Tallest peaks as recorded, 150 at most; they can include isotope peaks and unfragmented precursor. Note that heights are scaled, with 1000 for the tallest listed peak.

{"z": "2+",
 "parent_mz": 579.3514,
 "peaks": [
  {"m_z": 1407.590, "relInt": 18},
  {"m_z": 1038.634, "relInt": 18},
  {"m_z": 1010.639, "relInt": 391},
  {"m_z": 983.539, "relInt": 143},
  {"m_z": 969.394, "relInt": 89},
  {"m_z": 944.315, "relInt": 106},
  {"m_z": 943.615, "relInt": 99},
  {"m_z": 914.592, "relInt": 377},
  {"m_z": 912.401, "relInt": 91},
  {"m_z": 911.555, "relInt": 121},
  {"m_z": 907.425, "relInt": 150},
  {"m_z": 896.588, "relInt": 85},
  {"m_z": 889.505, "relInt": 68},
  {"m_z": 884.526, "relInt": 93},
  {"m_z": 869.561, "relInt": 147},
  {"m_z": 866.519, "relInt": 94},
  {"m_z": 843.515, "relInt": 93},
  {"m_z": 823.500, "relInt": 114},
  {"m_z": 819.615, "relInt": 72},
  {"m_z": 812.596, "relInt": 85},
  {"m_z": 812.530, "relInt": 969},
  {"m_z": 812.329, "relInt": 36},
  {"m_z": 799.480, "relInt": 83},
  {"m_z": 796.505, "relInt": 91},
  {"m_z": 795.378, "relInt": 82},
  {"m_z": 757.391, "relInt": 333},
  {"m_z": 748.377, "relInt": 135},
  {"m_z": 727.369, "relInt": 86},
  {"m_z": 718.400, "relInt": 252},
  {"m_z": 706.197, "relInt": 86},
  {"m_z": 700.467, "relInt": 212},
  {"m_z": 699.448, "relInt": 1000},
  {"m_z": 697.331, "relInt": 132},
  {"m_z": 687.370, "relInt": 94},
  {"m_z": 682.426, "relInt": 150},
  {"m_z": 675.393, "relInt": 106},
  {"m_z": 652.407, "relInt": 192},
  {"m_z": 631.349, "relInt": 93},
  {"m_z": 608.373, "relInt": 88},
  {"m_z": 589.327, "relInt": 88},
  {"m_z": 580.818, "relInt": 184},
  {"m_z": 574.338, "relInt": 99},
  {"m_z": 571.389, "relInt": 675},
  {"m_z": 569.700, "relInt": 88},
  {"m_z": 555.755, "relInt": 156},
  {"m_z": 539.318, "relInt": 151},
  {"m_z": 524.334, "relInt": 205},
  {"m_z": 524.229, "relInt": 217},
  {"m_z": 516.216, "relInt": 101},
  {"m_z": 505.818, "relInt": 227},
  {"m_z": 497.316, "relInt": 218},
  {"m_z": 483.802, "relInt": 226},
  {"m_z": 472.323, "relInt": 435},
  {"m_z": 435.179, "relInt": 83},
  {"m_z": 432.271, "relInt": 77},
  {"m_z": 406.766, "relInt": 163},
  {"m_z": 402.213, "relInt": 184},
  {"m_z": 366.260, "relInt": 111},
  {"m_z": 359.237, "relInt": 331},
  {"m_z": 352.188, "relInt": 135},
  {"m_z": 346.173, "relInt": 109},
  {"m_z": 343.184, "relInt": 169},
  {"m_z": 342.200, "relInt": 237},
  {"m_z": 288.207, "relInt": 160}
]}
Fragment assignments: 288.207 y2, 359.237 y3, 472.323 y4, 571.389 y5, 699.448 y6, 812.530 y7, 406.766 y7++, 1010.639 y9, 505.818 y9++, 346.173 b3, 799.480 b7, 682.426 y6-NH3, 497.316 y9-NH3++, 539.318 internal PTLQV
Putative peptide: FPTLQVLALR - 99%
Mods: none | Formula: C55H92N14O13 | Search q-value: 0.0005 | Protein's organism: Mus musculus | Order not fixed by the main ion series: P2-T3, L9-R10

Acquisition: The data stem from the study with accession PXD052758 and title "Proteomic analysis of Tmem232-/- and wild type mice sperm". The sample was obtained from Mus musculus. Conditions of this sample: material: sperm from caudal epididymis; time: 8 weeks old; multiplexed genotypes: Tmem232 knockout and wild type. Peptides were generated by digestion with trypsin. The mass spectrometer used for acquisition was timsTOF Pro. Where isotope peaks gave a fragment's charge, it was converted to its singly charged m/z.